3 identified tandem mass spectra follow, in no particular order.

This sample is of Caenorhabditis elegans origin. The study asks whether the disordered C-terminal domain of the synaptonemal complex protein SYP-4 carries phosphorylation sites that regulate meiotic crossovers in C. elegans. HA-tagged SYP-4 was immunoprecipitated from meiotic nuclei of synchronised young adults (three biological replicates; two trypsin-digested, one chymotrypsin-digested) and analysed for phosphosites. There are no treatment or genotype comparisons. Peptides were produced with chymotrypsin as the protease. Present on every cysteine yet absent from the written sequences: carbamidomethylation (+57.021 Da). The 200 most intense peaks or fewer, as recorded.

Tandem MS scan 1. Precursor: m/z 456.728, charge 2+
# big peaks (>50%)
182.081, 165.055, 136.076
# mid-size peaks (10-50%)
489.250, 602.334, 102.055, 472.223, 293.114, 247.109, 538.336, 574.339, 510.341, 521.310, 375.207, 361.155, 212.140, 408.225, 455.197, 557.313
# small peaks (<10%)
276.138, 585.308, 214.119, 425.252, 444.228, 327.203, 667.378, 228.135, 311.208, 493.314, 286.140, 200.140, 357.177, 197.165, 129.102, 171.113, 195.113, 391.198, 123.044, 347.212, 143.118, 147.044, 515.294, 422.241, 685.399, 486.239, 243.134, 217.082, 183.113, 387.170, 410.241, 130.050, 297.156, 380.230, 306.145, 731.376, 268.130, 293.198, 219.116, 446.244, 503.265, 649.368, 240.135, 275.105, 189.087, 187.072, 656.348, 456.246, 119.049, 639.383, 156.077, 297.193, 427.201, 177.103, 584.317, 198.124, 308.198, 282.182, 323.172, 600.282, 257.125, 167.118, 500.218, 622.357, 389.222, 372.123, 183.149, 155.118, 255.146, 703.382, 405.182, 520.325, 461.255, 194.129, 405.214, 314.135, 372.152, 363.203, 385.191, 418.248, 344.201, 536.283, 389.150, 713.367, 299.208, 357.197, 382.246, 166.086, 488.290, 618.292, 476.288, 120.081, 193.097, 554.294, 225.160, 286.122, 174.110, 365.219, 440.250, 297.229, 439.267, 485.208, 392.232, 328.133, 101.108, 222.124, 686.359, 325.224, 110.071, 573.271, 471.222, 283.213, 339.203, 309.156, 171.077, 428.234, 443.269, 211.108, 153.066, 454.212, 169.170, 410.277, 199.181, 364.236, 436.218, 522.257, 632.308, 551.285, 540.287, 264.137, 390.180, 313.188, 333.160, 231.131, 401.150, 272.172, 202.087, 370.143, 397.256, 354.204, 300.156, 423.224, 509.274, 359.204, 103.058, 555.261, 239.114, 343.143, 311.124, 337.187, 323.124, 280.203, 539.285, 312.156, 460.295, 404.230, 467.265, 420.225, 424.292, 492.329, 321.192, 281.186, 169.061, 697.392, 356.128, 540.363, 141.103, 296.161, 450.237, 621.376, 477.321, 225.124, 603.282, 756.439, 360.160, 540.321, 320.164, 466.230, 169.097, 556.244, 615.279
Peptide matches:
* KM[Oxidation]VNIEY - fairly high, 85%
Fragment ions:
- 101.108: a1
- 102.055: imm(E)
- 103.058: imm(E) iso1
- 136.076: imm(Y)
- 182.081: y1
- 212.140: b2-CH4SO
- 276.138: b2
- 293.114: y2-H2O
- 311.124: y2
- 311.208: b3-CH4SO
- 327.203: internal VNI
- 347.212: a3
- 357.177: internal NIE
- 357.197: b3-H2O
- 361.155: internal M[Oxidation]VN
- 375.207: b3
- 425.252: b4-CH4SO
- 456.246: internal VNIE
- 461.255: a4
- 472.223: b4-NH3
- 489.250: b4
- 538.336: b5-CH4SO
- 574.339: a5
- 585.308: b5-NH3
- 602.334: b5
- 667.378: b6-CH4SO
- 703.382: a6
- 713.367: b6-H2O
- 731.376: b6

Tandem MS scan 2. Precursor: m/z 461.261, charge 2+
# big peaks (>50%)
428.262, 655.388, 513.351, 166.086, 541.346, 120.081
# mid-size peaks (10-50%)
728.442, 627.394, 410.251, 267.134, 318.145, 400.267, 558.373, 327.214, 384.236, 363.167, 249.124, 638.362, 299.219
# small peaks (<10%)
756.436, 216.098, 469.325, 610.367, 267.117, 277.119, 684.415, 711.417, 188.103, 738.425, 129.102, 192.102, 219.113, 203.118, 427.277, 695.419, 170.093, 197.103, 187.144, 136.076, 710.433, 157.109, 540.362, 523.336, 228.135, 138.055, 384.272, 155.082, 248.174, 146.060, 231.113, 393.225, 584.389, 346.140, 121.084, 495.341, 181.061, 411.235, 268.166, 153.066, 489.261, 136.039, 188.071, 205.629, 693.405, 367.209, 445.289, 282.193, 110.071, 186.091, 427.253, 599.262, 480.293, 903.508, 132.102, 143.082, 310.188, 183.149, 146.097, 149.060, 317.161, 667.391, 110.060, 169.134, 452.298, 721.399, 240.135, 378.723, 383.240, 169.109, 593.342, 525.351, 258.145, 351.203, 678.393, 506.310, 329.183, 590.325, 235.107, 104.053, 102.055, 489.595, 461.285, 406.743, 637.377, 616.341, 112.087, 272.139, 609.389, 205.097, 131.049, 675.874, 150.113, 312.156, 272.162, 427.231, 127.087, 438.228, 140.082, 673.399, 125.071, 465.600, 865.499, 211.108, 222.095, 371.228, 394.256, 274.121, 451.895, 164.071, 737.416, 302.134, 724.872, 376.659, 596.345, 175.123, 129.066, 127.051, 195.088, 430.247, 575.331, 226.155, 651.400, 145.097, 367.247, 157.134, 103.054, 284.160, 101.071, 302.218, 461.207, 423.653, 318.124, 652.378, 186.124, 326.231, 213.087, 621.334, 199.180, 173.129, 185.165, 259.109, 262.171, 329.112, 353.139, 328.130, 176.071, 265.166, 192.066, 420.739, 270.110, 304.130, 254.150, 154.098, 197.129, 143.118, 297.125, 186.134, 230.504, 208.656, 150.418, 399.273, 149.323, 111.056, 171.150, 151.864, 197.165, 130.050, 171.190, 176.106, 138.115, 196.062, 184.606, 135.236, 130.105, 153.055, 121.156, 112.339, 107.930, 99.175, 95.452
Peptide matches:
* RGITINTF - fairly high, 90%
Fragment ions:
- 112.087: imm(R-NH3)
- 120.081: imm(F)
- 121.084: imm(F) iso1
- 166.086: y1
- 186.134: a2
- 188.103: internal NT-CO
- 197.103: b2-NH3
- 205.629: b4-H2O²⁺
- 216.098: internal NT
- 228.135: internal IN
- 249.124: y2-H2O
- 254.150: internal GIT-H2O
- 262.171: b5-H2O²⁺
- 267.134: y2
- 272.162: internal GIT
- 299.219: a3
- 310.188: b3-NH3
- 327.214: b3
- 329.183: internal TIN
- 363.167: y3-H2O
- 378.723: b7²⁺
- 400.267: a4
- 410.251: b4-H2O
- 411.235: b4-NH3
- 428.262: b4
- 513.351: a5
- 523.336: b5-H2O
- 541.346: b5
- 627.394: a6
- 637.377: b6-H2O
- 638.362: b6-NH3
- 655.388: b6
- 728.442: a7
- 738.425: b7-H2O
- 756.436: b7

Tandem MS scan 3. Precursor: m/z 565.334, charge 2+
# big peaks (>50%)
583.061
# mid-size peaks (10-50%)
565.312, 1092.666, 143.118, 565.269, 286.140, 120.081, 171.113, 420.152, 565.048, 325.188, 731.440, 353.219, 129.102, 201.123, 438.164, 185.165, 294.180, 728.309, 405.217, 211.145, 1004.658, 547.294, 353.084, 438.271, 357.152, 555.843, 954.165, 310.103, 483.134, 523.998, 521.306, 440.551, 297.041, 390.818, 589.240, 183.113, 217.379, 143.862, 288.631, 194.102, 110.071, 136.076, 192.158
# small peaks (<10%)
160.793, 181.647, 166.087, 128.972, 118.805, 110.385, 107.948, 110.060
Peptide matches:
* GIDLPINIKF - fairly high, 95%
Fragment ions:
- 120.081: imm(F)
- 143.118: a2
- 166.087: y1
- 171.113: b2
- 286.140: b3
- 294.180: y2
- 325.188: internal PIN
- 438.271: internal LPIN
- 521.306: y4
- 731.440: y6